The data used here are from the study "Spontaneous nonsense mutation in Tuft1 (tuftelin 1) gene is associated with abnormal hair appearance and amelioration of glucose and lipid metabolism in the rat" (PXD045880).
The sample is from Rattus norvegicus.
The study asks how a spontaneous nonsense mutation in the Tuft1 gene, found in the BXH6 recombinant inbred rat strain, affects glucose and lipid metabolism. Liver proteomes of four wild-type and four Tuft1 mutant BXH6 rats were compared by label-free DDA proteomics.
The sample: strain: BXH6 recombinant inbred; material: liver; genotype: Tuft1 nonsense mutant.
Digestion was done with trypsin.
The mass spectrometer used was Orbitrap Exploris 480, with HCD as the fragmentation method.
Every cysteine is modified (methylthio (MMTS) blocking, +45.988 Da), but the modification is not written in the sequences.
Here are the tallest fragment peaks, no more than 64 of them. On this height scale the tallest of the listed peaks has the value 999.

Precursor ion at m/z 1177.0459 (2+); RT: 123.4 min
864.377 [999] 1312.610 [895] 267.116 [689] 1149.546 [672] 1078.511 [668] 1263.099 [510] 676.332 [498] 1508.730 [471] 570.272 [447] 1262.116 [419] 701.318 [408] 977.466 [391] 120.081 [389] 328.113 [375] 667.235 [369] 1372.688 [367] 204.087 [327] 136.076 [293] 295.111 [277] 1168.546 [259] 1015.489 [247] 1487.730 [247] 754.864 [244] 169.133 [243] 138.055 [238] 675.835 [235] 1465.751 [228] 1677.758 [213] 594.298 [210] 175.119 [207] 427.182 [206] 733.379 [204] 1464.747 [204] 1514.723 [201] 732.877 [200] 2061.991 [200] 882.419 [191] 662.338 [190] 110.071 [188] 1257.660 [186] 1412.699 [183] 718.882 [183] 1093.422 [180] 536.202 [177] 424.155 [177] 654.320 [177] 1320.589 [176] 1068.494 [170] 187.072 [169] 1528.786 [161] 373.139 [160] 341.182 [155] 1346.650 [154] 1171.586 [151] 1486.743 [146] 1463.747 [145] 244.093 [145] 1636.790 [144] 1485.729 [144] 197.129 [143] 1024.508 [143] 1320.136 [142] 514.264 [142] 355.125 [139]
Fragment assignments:
175.119: y1
1257.660: y10
1372.688: y11
1528.786: y13
676.332: b6
1168.546: precursor-NH3^2
110.071: imm. H
120.081: imm. F
Proposed peptide: ASFQELCGVDHFDIIENLTR, 90%
Backbone bonds with an ion: 5 of 19
Species: Rattus norvegicus
Precursor neutral mass: 2352.077 Da
Order not fixed by the main ion series: A1-L6, G8-V9, H11-T19